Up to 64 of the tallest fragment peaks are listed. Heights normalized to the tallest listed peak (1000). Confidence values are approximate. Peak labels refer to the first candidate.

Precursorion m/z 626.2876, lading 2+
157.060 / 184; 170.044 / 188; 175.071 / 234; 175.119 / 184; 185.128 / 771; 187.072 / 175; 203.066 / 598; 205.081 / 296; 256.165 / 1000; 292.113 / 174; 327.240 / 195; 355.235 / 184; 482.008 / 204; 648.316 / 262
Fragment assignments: 157.060 -> internal-SS-H2O, 175.071 -> internal-SS, 185.128 -> b2, 187.072 -> y2-H2O, 203.066 -> internal-SD, 205.081 -> y2, 256.165 -> b3, 292.113 -> y3, 327.240 -> a4, 355.235 -> b4
Proposed sequence: LAAVTSSGDASSDA (prob. 90%)
Modifications: none
Formula: C49H82N14O24
Calculated monoisotopic mass: 1250.5626 Da
Error: -1.6 ppm
Backbone bonds with an ion: 5 of 13
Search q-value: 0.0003
From protein: UDP-3-O-acylglucosamine N-acyltransferase (lpxD, Q9HXY6)
Position in protein: 340-353
Protein's organism: Pseudomonas aeruginosa
Neutral mass: 1250.561 Da

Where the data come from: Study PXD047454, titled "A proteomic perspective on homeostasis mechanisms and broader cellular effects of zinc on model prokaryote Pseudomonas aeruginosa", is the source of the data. Taxon: Pseudomonas aeruginosa PAO1. Experimental condition: material: cells; medium: M9 minimal medium; time: 16 h (mid-log phase). Cleaved with trypsin. Note that the instrument was Q Exactive.